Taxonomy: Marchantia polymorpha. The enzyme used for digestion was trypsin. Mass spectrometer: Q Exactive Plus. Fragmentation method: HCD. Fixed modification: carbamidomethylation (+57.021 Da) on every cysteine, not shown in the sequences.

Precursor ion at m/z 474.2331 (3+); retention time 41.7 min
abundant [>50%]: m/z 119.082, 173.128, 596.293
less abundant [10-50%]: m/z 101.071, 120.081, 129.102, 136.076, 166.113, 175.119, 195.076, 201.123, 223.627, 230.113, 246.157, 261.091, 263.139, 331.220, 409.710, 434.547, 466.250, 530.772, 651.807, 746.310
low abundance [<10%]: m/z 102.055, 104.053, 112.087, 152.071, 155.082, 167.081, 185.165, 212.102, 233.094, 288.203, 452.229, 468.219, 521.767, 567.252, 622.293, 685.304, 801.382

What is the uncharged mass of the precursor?
(m/z − 1.00728) × 3 = 1419.677 Da.

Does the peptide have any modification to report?
No.

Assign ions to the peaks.
175.119 -> y1 +R | 331.220 -> y2 +R | 166.113 -> y2^2 | 223.627 -> y3^2 +D | 409.710 -> y7^2 | 466.250 -> y8^2 +I | 530.772 -> y9^2 +E | 596.293 -> y10^2 +M | 230.113 -> b2 +TQ | 801.382 -> y7-17 | 521.767 -> y9-18^2 | 651.807 -> y11-17^2 | 212.102 -> b2-18 | 173.128 -> internal-IS-28 | 201.123 -> internal-IS | 233.094 -> internal-ME-28 | 261.091 -> internal-ME | 101.071 -> imm Q | 102.055 -> imm E | 104.053 -> imm M | 112.087 -> imm R-17

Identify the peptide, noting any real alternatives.
TQMEISVADDRR
Match probability: 99%

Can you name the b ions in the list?
b2.

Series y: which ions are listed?
y1, y2, y3, y7, y8, y9 and y10.